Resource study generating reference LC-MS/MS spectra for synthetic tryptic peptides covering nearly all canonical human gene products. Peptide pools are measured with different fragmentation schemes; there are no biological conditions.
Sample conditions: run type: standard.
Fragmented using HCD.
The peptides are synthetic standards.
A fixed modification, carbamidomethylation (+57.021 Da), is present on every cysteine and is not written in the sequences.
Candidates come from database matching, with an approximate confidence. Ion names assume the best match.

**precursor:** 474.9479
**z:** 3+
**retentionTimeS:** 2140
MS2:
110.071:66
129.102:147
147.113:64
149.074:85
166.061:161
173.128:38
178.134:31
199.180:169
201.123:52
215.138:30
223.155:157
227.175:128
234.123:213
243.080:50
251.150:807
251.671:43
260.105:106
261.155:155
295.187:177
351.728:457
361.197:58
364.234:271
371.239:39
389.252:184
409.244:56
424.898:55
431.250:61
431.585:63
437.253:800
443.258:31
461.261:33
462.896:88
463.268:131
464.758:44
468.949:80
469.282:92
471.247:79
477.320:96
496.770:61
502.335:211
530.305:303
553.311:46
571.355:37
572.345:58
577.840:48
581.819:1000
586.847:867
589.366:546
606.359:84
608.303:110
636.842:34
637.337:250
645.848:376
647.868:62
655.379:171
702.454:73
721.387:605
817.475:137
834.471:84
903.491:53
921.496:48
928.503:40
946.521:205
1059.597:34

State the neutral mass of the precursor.
Using (m/z − 1.00728) × 3, the mass is 1421.822 Da.

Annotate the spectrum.
147.113: y1 +K, 261.155: y2 +N, 389.252: y3 +K, 502.335: y4 +I, 251.671: y4(2+), 589.366: y5 +S, 295.187: y5(2+), 702.454: y6 +L, 351.728: y6(2+), 817.475: y7 +D, 409.244: y7(2+), 946.521: y8 +E, 1059.597: y9 +L, 530.305: y9(2+), 586.847: y10(2+) +L, 655.379: y11(2+) +H, 437.253: y11(3+), 251.150: b2 +LH, 364.234: b3 +L, 477.320: b4 +L, 606.359: b5 +E, 721.387: b6 +D, 361.197: b6(2+), 834.471: b7 +L, 921.496: b8 +S, 129.102: y1-18, 371.239: y3-18, 571.355: y5-18, 572.345: y5-17, 928.503: y8-18, 464.758: y8-18(2+), 577.840: y10-18(2+), 903.491: b8-18, 223.155: a2, 468.949: prec-18(3+), 173.128: internal LS-28, 199.180: internal LL-28, 201.123: internal LS, 227.175: internal LL, 443.258: internal SIKN, 471.247: internal LLED, 110.071: imm. H, 469.282: prec-18(3+) 13C

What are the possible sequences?
LHLLEDLSIKNK - high